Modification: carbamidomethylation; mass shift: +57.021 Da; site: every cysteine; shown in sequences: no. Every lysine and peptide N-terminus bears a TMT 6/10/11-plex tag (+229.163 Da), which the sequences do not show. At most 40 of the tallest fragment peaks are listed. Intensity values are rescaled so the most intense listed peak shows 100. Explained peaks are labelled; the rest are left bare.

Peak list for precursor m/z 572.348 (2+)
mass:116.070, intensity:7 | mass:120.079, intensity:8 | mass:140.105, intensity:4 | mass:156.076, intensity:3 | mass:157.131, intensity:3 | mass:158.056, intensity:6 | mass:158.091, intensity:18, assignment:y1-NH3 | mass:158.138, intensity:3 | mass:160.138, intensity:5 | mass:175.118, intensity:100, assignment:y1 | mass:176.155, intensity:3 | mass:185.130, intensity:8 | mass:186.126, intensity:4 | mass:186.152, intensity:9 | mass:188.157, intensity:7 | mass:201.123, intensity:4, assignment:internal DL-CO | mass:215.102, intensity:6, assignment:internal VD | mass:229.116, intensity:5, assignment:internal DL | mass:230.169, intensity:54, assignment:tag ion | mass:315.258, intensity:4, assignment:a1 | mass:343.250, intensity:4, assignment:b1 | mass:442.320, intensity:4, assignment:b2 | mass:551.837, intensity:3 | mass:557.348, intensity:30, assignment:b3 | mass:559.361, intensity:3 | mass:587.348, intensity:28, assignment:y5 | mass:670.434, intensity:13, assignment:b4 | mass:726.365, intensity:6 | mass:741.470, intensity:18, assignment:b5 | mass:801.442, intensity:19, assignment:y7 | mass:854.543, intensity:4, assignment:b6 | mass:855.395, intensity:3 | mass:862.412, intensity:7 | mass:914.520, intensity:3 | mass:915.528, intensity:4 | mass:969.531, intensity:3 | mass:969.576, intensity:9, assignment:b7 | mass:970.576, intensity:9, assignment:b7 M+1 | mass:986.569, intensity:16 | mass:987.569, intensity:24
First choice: IVDLALDR - 0.99
Molecular formula: C48[13C]4H91N12[15N]O15
Intensity explained: 70%
Bonds covered: 7 of 7
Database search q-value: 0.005
Precursor neutral mass: 1142.681 Da
Specificity: one end was not made by the enzyme
Order taken from the database: none

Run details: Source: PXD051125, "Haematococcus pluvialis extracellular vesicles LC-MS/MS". EVs isolated from culture medium; proteins extracted with an exosome protein kit, reduced with DTT, alkylated with iodoacetamide, trypsin digested, C18 desalted, TMT labelled, HPLC fractionated, LC-MS/MS, MaxQuant. Sample details: organism: Haematococcus pluvialis; material: extracellular vesicles from culture medium; treatment: high light (350 µmol/m2/s) and sodium acetate (45 mM) stress; extract: exosome protein extraction kit, tryptic peptides; method: TMT labelling, HPLC fractionation, LC-MS/MS. For digestion, trypsin was used.